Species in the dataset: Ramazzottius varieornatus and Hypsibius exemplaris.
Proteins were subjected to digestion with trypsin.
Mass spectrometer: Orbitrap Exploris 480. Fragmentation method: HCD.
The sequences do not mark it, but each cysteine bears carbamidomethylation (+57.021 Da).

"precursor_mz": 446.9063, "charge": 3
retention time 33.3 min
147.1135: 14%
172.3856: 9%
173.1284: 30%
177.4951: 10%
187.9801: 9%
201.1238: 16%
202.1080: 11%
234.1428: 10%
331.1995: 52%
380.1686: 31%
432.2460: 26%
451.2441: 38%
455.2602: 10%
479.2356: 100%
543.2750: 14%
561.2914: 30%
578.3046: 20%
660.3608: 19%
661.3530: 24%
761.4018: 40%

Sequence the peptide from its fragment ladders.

Precursor: m/z 446.9063; charge: 3+; neutral mass: 1337.697 Da.

Series: y; read from: C-terminus; start: water plus a proton (19.018):
y1 147.1135: +128.0957 = K
y2 234.1428: +87.0293 = S
y3 331.1995: +97.0567 = P
y4 432.2460: +101.0465 = T
y5 561.2914: +129.0454 = E
y6 660.3608: +99.0694 = V
y7 761.4018: +101.0410 = T
What remains between the final y ion and the whole peptide (MH+)? 577.30 = a gap of unknown composition

Beginning at a proton (1.007), read the b ions from the N-terminus:
b(n) 380.1686: +379.1613 = a gap of unknown composition
b(n) 479.2356: +99.0670 = V
b(n) 578.3046: +99.0690 = V

Partial sequence: {379.1613}VVTVETPSK.

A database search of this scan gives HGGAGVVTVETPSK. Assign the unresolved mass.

Gap 379.1613 -> HGGAG (379.160)
Calculated mass 1337.694 Da; observed 1337.697 Da.

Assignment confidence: high
Peak identities: 479.2356 is b6; 331.1995 is y3; 761.4018 is y7; 451.2441 is a6; 380.1686 is b5; 173.1284 is internal-VT-CO; 561.2914 is y5; 432.2460 is y4; 661.3530 is b8-H2O; 578.3046 is b7; 660.3608 is y6; 201.1238 is internal-VT; 147.1135 is y1; 543.2750 is y5-H2O; 234.1428 is y2